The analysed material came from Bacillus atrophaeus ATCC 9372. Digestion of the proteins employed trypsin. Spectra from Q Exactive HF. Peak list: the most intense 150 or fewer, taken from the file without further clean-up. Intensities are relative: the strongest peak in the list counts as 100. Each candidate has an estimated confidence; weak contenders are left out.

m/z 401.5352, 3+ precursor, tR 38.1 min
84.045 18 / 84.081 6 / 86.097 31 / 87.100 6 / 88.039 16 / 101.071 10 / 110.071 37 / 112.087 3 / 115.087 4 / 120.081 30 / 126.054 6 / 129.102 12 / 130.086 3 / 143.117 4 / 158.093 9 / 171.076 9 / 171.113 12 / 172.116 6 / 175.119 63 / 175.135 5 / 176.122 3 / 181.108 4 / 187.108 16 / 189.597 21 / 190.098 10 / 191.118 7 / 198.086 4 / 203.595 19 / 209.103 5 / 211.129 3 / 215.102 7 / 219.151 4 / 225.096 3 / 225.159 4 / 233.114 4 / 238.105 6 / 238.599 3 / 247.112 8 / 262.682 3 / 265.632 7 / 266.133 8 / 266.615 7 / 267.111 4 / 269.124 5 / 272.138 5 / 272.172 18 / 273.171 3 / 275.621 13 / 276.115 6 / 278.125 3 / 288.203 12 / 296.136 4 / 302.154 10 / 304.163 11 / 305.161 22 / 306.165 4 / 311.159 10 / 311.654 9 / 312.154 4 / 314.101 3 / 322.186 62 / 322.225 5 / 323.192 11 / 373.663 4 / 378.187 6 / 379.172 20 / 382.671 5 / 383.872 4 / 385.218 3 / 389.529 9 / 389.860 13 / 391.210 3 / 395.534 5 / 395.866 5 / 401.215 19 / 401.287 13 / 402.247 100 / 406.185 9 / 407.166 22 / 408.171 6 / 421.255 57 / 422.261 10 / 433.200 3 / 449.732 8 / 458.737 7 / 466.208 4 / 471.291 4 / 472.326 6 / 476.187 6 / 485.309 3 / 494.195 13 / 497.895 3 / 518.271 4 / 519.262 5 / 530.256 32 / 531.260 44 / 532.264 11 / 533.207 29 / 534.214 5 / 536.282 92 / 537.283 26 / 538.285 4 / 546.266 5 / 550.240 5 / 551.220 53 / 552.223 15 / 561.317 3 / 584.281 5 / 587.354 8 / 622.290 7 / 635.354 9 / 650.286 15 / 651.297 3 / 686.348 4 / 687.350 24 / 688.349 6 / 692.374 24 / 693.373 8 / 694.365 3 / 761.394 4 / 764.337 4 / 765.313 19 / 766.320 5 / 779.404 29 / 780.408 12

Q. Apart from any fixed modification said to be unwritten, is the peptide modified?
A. No modification to report.

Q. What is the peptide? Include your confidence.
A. QSAHSGVDVFR (0.99)

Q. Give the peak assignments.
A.
| m/z | ion |
|---|---|
| 84.045 | imm(Q-NH3) |
| 88.039 | imm(D) |
| 101.071 | a1 |
| 110.071 | imm(H) |
| 112.087 | imm(R-NH3) |
| 120.081 | imm(F) |
| 158.093 | y1-NH3 |
| 175.119 | y1 |
| 176.122 | y1 isotope |
| 181.108 | int AH-CO |
| 187.108 | int VD-CO |
| 198.086 | b2-H2O |
| 203.595 | b4-H2O(2+) |
| 209.103 | int AH |
| 211.129 | y3(2+) |
| 215.102 | int VD |
| 225.096 | int HS |
| 247.112 | b5-H2O(2+) |
| 269.124 | b3-H2O |
| 275.621 | b6-H2O(2+) |
| 276.115 | b6-NH3(2+) |
| 278.125 | int SAH-H2O |
| 296.136 | int SAH |
| 305.161 | y2-NH3 |
| 306.165 | y2-NH3 isotope |
| 322.186 | y2 |
| 323.192 | y2 isotope |
| 382.671 | b8-H2O(2+) |
| 395.534 | precursor-H2O(3+) |
| 395.866 | precursor-H2O(3+) isotope |
| 406.185 | b4-H2O |
| 407.166 | b4-NH3 |
| 408.171 | b4-NH3 isotope |
| 421.255 | y3 |
| 422.261 | y3 isotope |
| 449.732 | y8-H2O(2+) |
| 458.737 | y8(2+) |
| 494.195 | b5-NH3 |
| 518.271 | y4-H2O |
| 536.282 | y4 |
| 537.283 | y4 isotope |
| 538.285 | y4 2nd isotope |
| 550.240 | b6-H2O |
| 551.220 | b6-NH3 |
| 552.223 | b6-NH3 isotope |
| 635.354 | y5 |
| 650.286 | b7-NH3 |
| 692.374 | y6 |
| 693.373 | y6 isotope |
| 761.394 | y7-H2O |
| 764.337 | b8-H2O |
| 765.313 | b8-NH3 |
| 766.320 | b8-NH3 isotope |
| 779.404 | y7 |
| 780.408 | y7 isotope |

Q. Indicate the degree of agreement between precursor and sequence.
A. The m/z should be 401.5353 in theory, so the error is -0.2 ppm.

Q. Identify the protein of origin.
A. Pyruvate carboxylase (BATR1942_05205, A0ABM5LVT0), residues 637 to 647.

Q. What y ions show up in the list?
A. y1, y2, y3, y4, y5, y6, y7 and y8.

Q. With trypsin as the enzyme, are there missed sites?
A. Zero missed sites.